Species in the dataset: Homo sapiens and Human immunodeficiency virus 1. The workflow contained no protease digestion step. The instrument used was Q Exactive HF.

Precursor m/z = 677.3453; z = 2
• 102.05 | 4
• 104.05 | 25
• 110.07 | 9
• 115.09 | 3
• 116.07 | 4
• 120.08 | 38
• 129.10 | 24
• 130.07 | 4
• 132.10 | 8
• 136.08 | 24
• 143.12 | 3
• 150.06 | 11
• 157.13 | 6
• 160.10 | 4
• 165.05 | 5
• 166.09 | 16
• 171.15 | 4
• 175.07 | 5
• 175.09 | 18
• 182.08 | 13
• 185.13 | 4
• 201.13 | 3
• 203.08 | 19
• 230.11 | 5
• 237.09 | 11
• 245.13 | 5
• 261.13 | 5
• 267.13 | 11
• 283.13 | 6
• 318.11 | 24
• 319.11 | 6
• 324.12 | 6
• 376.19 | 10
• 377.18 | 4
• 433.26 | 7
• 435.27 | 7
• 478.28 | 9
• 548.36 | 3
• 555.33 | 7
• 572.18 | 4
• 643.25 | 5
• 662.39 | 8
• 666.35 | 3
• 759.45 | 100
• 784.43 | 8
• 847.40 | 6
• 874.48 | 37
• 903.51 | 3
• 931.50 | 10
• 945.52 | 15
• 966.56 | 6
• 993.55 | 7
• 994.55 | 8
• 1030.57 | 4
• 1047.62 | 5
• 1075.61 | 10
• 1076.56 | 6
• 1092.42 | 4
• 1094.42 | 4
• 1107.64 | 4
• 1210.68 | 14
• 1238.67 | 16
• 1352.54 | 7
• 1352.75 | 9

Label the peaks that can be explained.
{"104.05": "immonium M", "115.09": "a2", "120.08": "immonium F", "150.06": "y1", "237.09": "y2", "324.12": "y3", "555.33": "b6", "784.43": "b8", "903.51": "a9", "931.50": "b9", "1030.57": "b10"}

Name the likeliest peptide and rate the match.
AAKNAVTQFVSSM (confidence 0.99)

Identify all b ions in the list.
b6, b8, b9 and b10.

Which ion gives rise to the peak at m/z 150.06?
Peak m/z 150.06 -> y1: the last residue (M), charge 1+.

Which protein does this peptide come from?
Putative cytochrome b-c1 complex subunit Rieske-like protein 1 (UQCRFS1P1, P0C7P4, Homo sapiens), residues 137 to 149; number of other genes with the same peptide: 1.

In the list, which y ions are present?
y1, y2 and y3.